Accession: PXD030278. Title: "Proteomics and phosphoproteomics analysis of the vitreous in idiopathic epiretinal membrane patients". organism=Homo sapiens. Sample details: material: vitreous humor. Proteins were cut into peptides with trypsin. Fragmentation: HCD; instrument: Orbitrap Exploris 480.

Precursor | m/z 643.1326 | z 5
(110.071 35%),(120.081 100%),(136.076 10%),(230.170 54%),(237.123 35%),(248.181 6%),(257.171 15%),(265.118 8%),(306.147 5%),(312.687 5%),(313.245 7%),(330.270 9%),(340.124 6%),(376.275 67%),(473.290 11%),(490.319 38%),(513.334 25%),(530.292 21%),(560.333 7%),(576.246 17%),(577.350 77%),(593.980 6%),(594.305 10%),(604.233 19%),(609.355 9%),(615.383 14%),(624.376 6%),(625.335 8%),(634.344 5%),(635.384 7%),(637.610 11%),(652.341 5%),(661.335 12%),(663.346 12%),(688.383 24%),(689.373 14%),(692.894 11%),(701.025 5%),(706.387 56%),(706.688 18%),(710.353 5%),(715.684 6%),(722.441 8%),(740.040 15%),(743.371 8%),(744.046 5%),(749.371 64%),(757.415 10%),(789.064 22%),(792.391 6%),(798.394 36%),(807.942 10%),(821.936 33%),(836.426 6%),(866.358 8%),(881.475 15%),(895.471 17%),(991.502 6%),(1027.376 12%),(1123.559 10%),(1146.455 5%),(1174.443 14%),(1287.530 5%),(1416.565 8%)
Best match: TYSDHPEK(tmt)VNK(tmt)DDEEFIESNK(tmt), probability 0.99
Modified residues: a TMT 6/10/11-plex tag on K8, a TMT 6/10/11-plex tag on K11 and a TMT 6/10/11-plex tag on K21 | Molecular formula: C132[13C]12H222N31[15N]3O48 | Theoretical neutral mass: 3210.6289 Da | Mass error: -0.7 ppm | Matched intensity: 61% | From protein: Ceruloplasmin (CP, P00450) | Residues: 937-957 | Species: Homo sapiens
Interpreted peaks: {"imm. H": 110.071, "imm. F": 120.081, "imm. Y": 136.076, "cleaved tag": 230.170, "a2": 237.123, "b2": 265.118, "SDH internal": 340.124, "y1": 376.275, "y2-NH3": 473.290, "y2": 490.319, "y3": 577.350, "b8 2+": 594.305, "b5": 604.233, "y9-H2O 2+": 661.335, "b13 3+": 663.346, "y4-H2O": 688.383, "y4-NH3": 689.373, "y4": 706.387, "b15 3+": 749.371, "b16 3+": 798.394, "b15 2+": 1123.559}